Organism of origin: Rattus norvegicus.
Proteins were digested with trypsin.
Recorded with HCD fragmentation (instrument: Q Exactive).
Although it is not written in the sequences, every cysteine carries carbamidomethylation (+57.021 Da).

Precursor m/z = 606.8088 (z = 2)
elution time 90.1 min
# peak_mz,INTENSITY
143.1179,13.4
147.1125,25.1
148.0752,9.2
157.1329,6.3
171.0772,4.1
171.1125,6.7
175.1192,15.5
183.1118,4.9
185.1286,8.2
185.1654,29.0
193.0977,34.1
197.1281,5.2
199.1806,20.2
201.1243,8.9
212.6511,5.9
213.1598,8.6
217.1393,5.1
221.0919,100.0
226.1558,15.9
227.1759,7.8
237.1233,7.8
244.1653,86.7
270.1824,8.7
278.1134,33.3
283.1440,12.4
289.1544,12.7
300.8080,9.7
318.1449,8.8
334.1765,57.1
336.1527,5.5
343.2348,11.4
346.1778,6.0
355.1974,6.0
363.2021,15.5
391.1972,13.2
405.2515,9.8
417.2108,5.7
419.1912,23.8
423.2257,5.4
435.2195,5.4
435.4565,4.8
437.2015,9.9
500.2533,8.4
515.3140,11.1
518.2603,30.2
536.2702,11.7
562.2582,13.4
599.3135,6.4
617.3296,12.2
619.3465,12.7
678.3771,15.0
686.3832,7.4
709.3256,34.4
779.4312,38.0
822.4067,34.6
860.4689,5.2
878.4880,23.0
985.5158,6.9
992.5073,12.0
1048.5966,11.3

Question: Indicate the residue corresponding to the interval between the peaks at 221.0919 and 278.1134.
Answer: The interval measures 57.0215 and matches glycine (G), residue mass 57.0215.

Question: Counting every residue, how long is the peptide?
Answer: Number of residues: 11.

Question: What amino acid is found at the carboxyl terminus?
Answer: Arginine (R).

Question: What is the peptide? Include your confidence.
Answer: {"GYGLIFSNGER": 0.90}

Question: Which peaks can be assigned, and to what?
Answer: 221.0919 is b2; 822.4067 is y7; 709.3256 is y6; 193.0977 is a2; 278.1134 is b3; 175.1192 is y1; 363.2021 is a4; 562.2582 is y5; 391.1972 is b4; 992.5073 is y9
Probably co-isolated: YGLVTYATVPK (2+), giving 147.1125 is y1; 244.1653 is y2; 334.1765 is b3; 343.2348 is y3; 678.3771 is y6; 779.4312 is y7; 1048.5966 is y10